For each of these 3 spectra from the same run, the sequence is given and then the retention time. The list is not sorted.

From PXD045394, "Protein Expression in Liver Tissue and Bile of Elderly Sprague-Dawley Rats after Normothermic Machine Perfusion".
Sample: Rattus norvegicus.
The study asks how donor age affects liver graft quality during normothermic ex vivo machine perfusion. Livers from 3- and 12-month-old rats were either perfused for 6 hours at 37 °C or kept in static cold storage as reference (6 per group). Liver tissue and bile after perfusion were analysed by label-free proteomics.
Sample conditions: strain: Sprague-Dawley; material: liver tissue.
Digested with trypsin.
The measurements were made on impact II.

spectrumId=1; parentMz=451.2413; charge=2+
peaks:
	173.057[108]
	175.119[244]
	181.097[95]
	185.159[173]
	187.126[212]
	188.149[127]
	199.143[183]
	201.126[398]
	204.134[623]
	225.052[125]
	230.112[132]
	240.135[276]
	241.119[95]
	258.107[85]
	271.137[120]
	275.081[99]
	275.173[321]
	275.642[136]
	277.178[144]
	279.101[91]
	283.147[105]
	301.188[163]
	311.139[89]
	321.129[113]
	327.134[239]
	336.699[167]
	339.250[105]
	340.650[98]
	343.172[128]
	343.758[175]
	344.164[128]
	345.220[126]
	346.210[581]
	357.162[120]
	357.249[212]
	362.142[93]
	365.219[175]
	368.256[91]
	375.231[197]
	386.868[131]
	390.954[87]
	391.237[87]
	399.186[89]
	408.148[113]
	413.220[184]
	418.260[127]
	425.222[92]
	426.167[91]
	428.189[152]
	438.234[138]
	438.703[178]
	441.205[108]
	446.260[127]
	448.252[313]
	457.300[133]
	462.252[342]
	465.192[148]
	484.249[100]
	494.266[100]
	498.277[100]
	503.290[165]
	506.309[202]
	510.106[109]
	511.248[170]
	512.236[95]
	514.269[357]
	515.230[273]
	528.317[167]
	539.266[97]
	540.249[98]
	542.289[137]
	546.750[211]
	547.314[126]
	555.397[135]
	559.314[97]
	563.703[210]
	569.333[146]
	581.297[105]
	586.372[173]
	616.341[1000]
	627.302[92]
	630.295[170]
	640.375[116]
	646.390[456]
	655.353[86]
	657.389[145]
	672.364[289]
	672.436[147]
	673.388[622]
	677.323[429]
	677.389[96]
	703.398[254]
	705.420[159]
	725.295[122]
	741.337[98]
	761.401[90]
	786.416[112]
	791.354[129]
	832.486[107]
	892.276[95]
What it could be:
#1 GDLGNVAAGK, probability 99%
Matched peaks:
ion	m/z
b2	173.057
y2	204.134
y3	275.173
y4	346.210
y8++	365.219
y6-NH3	542.289
y6	559.314
y7	616.341
b7	627.302
RT (min): 19.5

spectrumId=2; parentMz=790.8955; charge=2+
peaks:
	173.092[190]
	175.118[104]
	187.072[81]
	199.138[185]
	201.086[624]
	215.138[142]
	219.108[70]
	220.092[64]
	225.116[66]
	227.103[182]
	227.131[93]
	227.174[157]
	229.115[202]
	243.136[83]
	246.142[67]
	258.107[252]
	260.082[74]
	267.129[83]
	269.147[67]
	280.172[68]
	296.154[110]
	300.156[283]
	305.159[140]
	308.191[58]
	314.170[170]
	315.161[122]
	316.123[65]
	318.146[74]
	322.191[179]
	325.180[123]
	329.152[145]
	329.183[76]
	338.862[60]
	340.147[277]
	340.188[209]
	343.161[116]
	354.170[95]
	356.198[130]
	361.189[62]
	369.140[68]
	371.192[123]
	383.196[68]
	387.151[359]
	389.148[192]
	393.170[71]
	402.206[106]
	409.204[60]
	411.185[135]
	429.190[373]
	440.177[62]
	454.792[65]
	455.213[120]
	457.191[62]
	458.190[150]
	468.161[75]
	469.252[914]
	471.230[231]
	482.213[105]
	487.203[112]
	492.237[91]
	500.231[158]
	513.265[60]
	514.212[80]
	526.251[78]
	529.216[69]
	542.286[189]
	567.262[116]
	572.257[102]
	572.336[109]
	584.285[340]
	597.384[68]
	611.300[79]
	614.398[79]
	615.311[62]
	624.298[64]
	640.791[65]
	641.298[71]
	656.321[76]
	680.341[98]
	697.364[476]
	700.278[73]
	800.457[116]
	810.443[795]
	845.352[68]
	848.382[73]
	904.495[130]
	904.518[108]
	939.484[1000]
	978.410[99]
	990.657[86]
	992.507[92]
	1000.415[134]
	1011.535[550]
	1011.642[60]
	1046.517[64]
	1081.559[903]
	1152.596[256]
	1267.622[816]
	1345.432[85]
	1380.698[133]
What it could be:
#1 AEIDAAAELIDFFR, probability 99%
Matched peaks:
ion	m/z
a2	173.092
y1	175.118
int. DA	187.072
b2	201.086
int. LI	227.174
int. ID	229.115
int. DAA	258.107
b3-H2O	296.154
y2-NH3	305.159
b3	314.170
int. AAAE	343.161
int. IDAA	371.192
b4-H2O	411.185
b4	429.190
y3	469.252
b5	500.231
y4	584.285
b7-H2O	624.298
y5-NH3	680.341
y5	697.364
y6	810.443
y7	939.484
y8-H2O	992.507
y9	1081.559
y10	1152.596
y11	1267.622
y12	1380.698
RT (min): 99.2

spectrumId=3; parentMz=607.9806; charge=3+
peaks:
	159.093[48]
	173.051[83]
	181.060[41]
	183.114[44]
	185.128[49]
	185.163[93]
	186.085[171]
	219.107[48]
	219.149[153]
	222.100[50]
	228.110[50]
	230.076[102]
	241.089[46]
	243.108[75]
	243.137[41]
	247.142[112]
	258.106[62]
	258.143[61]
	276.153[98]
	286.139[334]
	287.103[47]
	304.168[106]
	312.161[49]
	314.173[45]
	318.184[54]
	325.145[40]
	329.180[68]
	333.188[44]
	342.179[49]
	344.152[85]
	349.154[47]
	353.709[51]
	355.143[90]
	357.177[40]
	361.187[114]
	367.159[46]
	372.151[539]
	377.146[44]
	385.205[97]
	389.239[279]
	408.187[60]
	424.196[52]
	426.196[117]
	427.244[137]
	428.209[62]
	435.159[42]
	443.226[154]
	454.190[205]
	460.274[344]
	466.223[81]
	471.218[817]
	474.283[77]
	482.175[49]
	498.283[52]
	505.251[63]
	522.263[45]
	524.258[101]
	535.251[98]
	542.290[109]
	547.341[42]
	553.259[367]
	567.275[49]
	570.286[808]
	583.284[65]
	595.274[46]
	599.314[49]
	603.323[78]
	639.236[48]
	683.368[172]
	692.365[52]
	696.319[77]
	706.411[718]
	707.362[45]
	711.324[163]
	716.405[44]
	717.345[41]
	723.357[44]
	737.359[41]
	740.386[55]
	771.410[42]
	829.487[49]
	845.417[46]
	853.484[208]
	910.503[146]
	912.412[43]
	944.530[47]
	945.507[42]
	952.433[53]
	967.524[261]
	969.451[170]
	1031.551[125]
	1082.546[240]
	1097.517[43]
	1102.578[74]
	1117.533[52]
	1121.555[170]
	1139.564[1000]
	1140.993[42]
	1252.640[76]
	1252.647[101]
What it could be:
#1 NAGEVVIGDGGFVFALEK, probability 99%
Matched peaks:
ion	m/z
int. AL	185.128
b2	186.085
int. FV-CO	219.149
int. GDG	230.076
b3	243.108
int. FV	247.142
int. AGE	258.106
y2-H2O	258.143
y2	276.153
int. GEV	286.139
a4	344.152
y6++	353.709
int. AGEV	357.177
int. GGFV	361.187
b4	372.151
int. DGGF	377.146
int. GEVV	385.205
y3	389.239
y7++	427.244
a5	443.226
b5-NH3	454.190
y4	460.274
b5	471.218
a6	542.290
b6-NH3	553.259
b6	570.286
b7	683.368
y6	706.411
b8-NH3	723.357
b8	740.386
y7	853.484
y8	910.503
b11-NH3	952.433
y9	967.524
b11	969.451
y10	1082.546
y11-H2O	1121.555
y11	1139.564
y12	1252.647
RT (min): 84.8